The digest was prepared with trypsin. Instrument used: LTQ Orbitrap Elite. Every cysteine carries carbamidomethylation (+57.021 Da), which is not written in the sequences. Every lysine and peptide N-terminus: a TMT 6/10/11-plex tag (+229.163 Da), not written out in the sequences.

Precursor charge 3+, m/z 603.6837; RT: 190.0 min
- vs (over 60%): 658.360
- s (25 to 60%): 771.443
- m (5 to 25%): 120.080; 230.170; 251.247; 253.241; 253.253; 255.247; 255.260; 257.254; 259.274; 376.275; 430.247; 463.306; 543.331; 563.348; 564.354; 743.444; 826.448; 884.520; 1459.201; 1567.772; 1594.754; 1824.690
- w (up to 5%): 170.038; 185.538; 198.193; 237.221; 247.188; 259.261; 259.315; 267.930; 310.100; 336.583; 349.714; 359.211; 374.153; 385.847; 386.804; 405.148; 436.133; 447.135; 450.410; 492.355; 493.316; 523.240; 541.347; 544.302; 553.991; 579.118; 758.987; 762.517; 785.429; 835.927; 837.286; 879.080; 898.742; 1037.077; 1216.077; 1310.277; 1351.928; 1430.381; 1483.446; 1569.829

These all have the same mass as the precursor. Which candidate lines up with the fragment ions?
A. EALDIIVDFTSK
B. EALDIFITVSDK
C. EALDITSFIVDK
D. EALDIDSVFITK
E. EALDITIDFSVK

A. Matched b and y ions stand at 10 for A, 6 for B, 6 for C, 6 for D and 6 for E.

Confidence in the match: confident
Explained peaks: immonium F = 120.08 | cleaved tag = 230.17 | b1 = 359.21 | y1 = 376.28 | b2 = 430.25 | y2 = 463.31 | b3 = 543.33 | y3 = 564.35 | b4 = 658.36 | a5 = 743.44 | b5 = 771.44 | y5 = 826.45 | b6 = 884.52